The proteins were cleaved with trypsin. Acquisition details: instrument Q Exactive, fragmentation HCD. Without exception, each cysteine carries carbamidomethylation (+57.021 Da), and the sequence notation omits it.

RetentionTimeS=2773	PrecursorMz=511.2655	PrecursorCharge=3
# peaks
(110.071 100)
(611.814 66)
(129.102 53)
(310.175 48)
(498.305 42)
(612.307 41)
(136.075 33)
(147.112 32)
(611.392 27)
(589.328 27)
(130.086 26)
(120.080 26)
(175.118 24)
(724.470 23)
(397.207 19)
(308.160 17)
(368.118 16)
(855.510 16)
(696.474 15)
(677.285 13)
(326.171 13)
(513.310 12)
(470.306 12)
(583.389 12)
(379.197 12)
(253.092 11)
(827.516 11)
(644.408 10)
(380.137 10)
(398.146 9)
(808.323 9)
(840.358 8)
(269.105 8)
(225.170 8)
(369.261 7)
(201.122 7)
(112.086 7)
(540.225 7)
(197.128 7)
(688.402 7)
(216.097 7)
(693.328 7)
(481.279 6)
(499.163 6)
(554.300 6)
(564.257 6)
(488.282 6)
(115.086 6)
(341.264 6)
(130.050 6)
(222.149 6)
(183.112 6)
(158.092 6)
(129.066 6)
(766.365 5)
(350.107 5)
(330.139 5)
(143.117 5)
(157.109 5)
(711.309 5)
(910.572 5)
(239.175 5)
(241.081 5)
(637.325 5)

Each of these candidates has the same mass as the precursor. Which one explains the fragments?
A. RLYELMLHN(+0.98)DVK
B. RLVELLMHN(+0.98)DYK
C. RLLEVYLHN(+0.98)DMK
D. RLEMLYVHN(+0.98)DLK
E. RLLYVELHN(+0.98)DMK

Candidate B. Matched b and y ions stand at 1 for A, 12 for B, 2 for C, 1 for D and 1 for E.

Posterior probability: 0.98
Matched peaks: imm. H = 110.071 | imm. R-NH3 = 112.086 | y1-H2O = 129.102 | y1-NH3 = 130.086 | imm. Y = 136.075 | y1 = 147.112 | internal HN(+0.98) = 253.092 | internal MH = 269.105 | y2 = 310.175 | y5-H2O²⁺ = 330.139 | a3 = 341.264 | internal HN(+0.98)D = 368.118 | b3 = 369.261 | a4 = 470.306 | b4-NH3 = 481.279 | b4 = 498.305 | internal MHN(+0.98)D = 499.163 | y4 = 540.225 | b9²⁺ = 554.300 | a5 = 583.389 | b5 = 611.392 | b10²⁺ = 611.814 | y5 = 677.285 | a6 = 696.474 | b6 = 724.470 | y6 = 808.323 | a7 = 827.516 | b7 = 855.510